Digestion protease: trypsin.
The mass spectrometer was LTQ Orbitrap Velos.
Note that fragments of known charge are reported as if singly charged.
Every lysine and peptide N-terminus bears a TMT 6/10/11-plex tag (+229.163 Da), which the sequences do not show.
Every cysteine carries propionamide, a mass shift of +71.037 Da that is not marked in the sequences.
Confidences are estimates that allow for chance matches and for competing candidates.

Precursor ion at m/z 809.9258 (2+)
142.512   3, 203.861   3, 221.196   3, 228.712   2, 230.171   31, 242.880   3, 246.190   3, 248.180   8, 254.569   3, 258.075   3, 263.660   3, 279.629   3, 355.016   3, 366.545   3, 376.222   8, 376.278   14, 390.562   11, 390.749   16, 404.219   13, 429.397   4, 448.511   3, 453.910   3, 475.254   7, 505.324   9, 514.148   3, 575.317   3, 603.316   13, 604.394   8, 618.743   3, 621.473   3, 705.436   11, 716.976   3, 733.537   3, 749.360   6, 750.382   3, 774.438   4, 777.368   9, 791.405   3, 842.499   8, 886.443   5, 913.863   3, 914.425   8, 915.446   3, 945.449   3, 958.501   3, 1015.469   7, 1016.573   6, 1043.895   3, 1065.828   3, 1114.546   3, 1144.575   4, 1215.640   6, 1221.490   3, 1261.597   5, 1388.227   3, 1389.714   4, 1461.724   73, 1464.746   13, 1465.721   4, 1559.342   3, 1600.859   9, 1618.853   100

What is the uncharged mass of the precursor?
By the relation M = (m/z − 1.00728) × 2, M is 1617.837 Da.

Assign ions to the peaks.
376.278 y1 +K | 505.324 y2 +E | 604.394 y3 +V | 705.436 y4 +T | 842.499 y5 +H | 1215.640 y8 +AQC | 404.219 b1 +C | 475.254 b2 +A | 603.316 b3 +Q | 777.368 b4 +C | 914.425 b5 +H | 1015.469 b6 +T | 1114.546 b7 +V | 376.222 a1 | 575.317 a3 | 1618.853 p | 230.171 cleaved tag

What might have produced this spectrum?
CAQCHTVEK
Confidence: 0.99

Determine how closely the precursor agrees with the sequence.
Calc. m/z 809.9259, error -0.1 ppm.

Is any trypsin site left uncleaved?
No missed sites.

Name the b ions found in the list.
b1, b2, b3, b4, b5, b6 and b7.

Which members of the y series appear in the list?
y1, y2, y3, y4, y5 and y8.